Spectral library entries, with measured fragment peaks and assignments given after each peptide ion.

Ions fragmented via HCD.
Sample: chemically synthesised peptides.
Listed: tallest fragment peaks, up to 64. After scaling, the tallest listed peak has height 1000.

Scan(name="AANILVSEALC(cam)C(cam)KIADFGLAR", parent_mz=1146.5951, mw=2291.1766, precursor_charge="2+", peakList={147.401: 83, 147.407: 110, 147.419: 110, 147.424: 116, 147.430: 101, 147.443: 97, 147.455: 84, 175.118: (130, "y1"), 243.116: 219, 257.124: (165, "b3"), 370.208: (218, "b4"), 416.262: (159, "y4"), 455.298: (115, "a5"), 483.292: (188, "b5"), 511.323: 85, 563.329: (1000, "y5"), 582.362: (210, "b6"), 669.395: (83, "b7"), 678.353: (195, "y6"), 749.392: (340, "y7"), 780.421: (131, "b8-H2O"), 791.428: 83, 795.460: 143, 855.911: (301, "y15(2+)"), 862.485: (280, "y8"), 869.472: (235, "b9"), 905.454: (160, "y16(2+)"), 908.547: 258, 961.989: (120, "y17(2+)"), 1011.504: 163, 1015.503: (86, "b19-NH3(2+)"), 1018.546: (89, "y18(2+)"), 1035.481: 88, 1071.610: 225, 1075.557: (190, "y19(2+)"), 1092.578: 195, 1101.587: 150, 1104.046: 92, 1114.078: 110, 1115.052: 155, 1117.537: 92, 1119.057: 90, 1124.072: 98, 1125.065: 151, 1128.580: 108, 1137.058: 228, 1137.596: (686, "prec-H2O(2+)"), 1140.590: 116, 1142.582: (100, "b11"), 1150.604: (190, "y10"), 1310.640: (410, "y11"), 1311.626: 152, 1393.409: 84, 1423.722: (257, "y12"), 1494.754: (335, "y13"), 1543.793: (190, "b14"), 1614.829: (152, "b15"), 1623.815: (89, "y14"), 1641.877: 88, 1671.826: 87, 1710.836: (516, "y15"), 1729.860: (628, "b16"), 1809.902: (154, "y16"), 1998.691: 83})
Assignment confidence: high, 99%